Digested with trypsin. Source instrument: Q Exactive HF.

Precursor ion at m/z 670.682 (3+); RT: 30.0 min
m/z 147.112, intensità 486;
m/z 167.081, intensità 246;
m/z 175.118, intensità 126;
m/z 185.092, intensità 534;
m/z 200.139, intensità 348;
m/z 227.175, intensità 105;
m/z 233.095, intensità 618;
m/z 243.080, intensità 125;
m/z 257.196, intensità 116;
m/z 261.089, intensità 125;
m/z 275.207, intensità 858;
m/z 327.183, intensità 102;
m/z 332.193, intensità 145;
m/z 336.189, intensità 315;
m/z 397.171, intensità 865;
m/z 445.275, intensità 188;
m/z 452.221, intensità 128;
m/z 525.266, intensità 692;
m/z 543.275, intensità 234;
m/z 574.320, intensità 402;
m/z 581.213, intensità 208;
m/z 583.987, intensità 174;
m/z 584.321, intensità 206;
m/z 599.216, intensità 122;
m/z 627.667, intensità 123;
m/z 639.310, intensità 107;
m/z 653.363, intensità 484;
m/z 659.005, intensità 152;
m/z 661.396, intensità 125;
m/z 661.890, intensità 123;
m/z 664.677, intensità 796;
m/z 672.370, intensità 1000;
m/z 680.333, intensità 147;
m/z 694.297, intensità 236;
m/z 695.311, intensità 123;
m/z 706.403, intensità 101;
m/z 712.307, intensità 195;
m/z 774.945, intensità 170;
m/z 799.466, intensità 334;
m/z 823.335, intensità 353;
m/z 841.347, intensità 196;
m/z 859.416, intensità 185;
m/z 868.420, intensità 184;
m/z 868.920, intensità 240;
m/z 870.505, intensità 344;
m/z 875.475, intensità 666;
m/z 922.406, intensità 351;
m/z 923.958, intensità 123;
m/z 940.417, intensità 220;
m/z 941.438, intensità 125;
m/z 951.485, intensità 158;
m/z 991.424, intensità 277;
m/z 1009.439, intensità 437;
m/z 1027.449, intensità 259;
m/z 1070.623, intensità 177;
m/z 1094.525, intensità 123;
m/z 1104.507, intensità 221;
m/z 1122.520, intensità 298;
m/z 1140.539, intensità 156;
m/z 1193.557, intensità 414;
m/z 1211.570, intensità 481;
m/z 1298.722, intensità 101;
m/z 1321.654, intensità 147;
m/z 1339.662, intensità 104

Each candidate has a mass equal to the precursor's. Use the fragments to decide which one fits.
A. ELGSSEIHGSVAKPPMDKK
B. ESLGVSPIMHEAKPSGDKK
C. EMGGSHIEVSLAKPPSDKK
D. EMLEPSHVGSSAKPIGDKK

C: EMGGSHIEVSLAKPPSDKK.

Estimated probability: 99%
Ion assignments: 397.17: int PPSD, 275.21: y2+, 664.68: precursor-H2O+++, 525.27: int PPSDK, 875.48: y17++, 233.10: a2+, 185.09: int PS, 147.11: y1+, 653.36: y6-H2O+, 1211.57: b12+, 1009.44: b10-H2O+, 1193.56: b12-H2O+, 574.32: y5+, 823.34: b8-H2O+, 922.41: b9-H2O+, 200.14: int AK, 870.51: y8+, 799.47: y7+, 336.19: y6++, 1122.52: b11-H2O+, 1027.45: b10+, 167.08: int PS-H2O, 868.92: b17++ isotope, 694.30: b7-H2O+, 940.42: b9+, 581.21: b6-H2O+, 584.32: y17+++ isotope, 841.35: b8+, 712.31: b7+, 859.42: b17-H2O++, 868.42: b17++, 1070.62: y10+, 583.99: y17+++, 774.95: y14++, 1140.54: b11+, 1321.65: b13-H2O+, 243.08: b2-H2O+, 261.09: b2+, 923.96: b18-NH3++, 627.67: y18+++, 599.22: b6+, 257.20: y2-H2O+, 1339.66: b13+, 327.18: y6-H2O++, 706.40: y13++, 1298.72: y12+